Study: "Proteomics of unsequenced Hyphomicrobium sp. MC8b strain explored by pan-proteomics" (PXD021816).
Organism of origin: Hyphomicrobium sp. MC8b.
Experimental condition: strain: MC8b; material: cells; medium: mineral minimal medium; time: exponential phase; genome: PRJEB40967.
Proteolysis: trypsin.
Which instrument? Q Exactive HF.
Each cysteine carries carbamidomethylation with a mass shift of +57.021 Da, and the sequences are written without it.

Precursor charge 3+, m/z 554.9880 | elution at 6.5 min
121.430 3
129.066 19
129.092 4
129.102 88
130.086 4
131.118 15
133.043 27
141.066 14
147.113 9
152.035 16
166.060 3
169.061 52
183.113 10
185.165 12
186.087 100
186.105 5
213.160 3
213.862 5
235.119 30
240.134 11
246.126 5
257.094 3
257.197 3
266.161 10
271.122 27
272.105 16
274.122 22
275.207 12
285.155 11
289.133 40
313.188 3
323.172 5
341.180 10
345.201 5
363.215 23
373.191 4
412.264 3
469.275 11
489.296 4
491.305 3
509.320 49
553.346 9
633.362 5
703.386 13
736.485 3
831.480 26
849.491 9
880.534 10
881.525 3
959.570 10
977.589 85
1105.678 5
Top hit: GQVLCKPGSVKPHKK (almost certain)
Formula: C73H127N23O19S | Error: +1.3 ppm | Bonds covered: 11 of 14 | Precursor neutral mass: 1661.942 Da | Order not fixed by the main ion series: G1-Q2, G8-S9, V10-K11
Interpreted peaks: 147.113 is y1, 275.207 is y2, 412.264 is y3, 509.320 is y4, 736.485 is y6, 880.534 is y8, 977.589 is y9, 489.296 is y9++, 1105.678 is y10, 553.346 is y10++, 633.362 is y11++, 186.087 is b2, 285.155 is b3, 129.102 is y1-H2O, 130.086 is y1-NH3, 257.197 is y2-H2O, 491.305 is y4-H2O, 959.570 is y9-H2O, 169.061 is b2-NH3, 185.165 is int(VL-CO), 213.160 is int(VL), 235.119 is int(PH), 246.126 is int(LC-CO), 266.161 is int(HK), 274.122 is int(LC), 289.133 is int(CK), 341.180 is int(PGSV), 363.215 is int(KPH), 373.191 is int(VLC), 469.275 is int(PGSVK), 133.043 is imm(C(cam))